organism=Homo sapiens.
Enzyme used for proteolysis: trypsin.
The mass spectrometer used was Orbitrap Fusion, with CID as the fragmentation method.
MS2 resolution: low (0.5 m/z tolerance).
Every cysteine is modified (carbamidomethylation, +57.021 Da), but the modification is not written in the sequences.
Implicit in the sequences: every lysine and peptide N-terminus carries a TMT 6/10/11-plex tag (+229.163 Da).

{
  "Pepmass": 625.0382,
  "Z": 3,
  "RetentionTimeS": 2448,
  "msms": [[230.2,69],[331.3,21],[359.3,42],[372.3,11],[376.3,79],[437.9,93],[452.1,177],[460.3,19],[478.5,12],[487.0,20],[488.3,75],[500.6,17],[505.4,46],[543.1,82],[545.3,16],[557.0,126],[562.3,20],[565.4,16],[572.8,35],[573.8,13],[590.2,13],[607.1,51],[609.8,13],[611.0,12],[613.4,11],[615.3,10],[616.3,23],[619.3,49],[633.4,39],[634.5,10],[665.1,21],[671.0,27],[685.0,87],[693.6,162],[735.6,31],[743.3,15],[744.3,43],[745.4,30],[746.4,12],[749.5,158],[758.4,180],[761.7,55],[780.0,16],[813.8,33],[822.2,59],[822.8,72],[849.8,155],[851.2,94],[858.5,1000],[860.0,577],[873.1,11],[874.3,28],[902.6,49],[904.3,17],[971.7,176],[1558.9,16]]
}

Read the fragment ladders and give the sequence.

Precursor (3+) at m/z 625.0382: neutral mass 1872.093 Da.

With water plus a proton (19.018) as the starting point, the y ladder from the C-terminus reads:
y1 376.3: +357.3 = K(+229.16)
y2 505.4: +129.1 = E
y3 633.4: +128.0 = Q
y4 761.7: +128.3 = Q
y6 971.7: +210.0 = perhaps L/I + P (order unknown)
The gap from the last y ion to the whole peptide (MH+) is 901.4, which corresponds to residues not identified by this step

b ladder (N-terminus first), start = proton (1.007):
b2 488.3: +487.3 = perhaps E + E, after taking off the terminal +229.16
b3 545.3: +57.0 = G
b4 902.6: +357.3 = K(+229.16)

These steps get as far as [487.3]GK[210.0]QQEK, leaving the gaps open.

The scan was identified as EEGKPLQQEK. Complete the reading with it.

487.3 = [TMT6plex]-EE (calculated 487.248)
210.0 = PL (calculated 210.137)
Calculated mass 1872.093 Da; observed 1872.093 Da.

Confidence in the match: confident
Fragment ions:
a1	331.3
y1	376.3
y5^2	437.9
b4^2	452.1
b2	488.3
y2	505.4
b3	545.3
b6^2	557.0
precursor-H2O^3	619.3
y3	633.4
y3 isotope	634.5
y7^2	665.1
b8^2	685.0
y8^2	693.6
y9^2	758.4
y4	761.7
b4	902.6
y6	971.7